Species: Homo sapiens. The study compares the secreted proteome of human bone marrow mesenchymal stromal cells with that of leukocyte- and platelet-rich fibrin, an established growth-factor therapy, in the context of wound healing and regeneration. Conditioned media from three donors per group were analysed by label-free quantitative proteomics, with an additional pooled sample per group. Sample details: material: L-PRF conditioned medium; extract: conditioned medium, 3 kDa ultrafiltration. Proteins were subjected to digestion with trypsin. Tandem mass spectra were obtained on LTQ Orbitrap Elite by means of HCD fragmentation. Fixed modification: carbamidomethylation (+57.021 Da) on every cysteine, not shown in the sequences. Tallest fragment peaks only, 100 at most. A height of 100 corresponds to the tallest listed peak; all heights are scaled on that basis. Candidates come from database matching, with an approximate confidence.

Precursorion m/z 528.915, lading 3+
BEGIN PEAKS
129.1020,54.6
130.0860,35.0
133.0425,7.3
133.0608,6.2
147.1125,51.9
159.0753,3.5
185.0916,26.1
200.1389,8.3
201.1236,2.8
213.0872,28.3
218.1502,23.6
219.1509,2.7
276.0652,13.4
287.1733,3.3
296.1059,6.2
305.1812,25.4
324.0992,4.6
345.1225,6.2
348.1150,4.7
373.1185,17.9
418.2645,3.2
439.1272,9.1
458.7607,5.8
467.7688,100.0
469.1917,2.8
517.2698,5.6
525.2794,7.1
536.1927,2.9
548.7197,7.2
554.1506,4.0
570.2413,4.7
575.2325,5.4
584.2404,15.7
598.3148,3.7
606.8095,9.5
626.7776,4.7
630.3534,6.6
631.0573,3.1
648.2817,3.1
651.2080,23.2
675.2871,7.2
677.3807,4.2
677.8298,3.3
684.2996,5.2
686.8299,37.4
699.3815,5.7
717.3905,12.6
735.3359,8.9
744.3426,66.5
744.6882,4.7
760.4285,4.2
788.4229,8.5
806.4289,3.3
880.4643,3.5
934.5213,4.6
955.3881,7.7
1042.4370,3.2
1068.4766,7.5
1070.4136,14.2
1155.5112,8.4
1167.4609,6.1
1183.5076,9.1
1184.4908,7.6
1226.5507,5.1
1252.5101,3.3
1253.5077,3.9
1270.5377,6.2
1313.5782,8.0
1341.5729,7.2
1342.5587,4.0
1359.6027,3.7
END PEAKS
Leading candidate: PDCYDTRTSALSAK
Chance of being right: 99%
Also possible: nothing close
Mods: only the fixed ones | Elemental formula: C65H105N19O25S | Bonds covered: 11 of 13 | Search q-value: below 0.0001 | Protein match: Vitamin D-binding protein (GC, P02774) | Residues: 81-94 | Measured neutral mass: 1583.723 Da
Annotated peaks:
| m/z | ion |
|---|---|
| 129.1020 | y1-H2O |
| 130.0860 | y1-NH3 |
| 133.0425 | Imm-C(cam) |
| 147.1125 | y1 |
| 159.0753 | internal SA |
| 185.0916 | a2 |
| 200.1389 | y2-H2O |
| 201.1236 | y2-NH3 |
| 213.0872 | b2 |
| 218.1502 | y2 |
| 219.1509 | y2 isotope |
| 276.0652 | internal DC |
| 287.1733 | y3-H2O |
| 296.1059 | internal CY-CO |
| 305.1812 | y3 |
| 324.0992 | internal CY |
| 345.1225 | a3 |
| 373.1185 | b3 |
| 418.2645 | y4 |
| 439.1272 | internal DCY |
| 458.7607 | y9-H2O^2 |
| 467.7688 | y9^2 |
| 525.2794 | y10^2 |
| 548.7197 | b9^2 |
| 554.1506 | internal DCYD |
| 575.2325 | b10-H2O^2 |
| 584.2404 | b10^2 |
| 606.8095 | y11^2 |
| 651.2080 | b5 |
| 675.2871 | b12-H2O^2 |
| 677.3807 | y7 |
| 677.8298 | y12-H2O^2 |
| 684.2996 | b12^2 |
| 686.8299 | y12^2 |
| 735.3359 | y13-H2O^2 |
| 744.3426 | y13^2 |
| 934.5213 | y9 |
| 1167.4609 | b10 |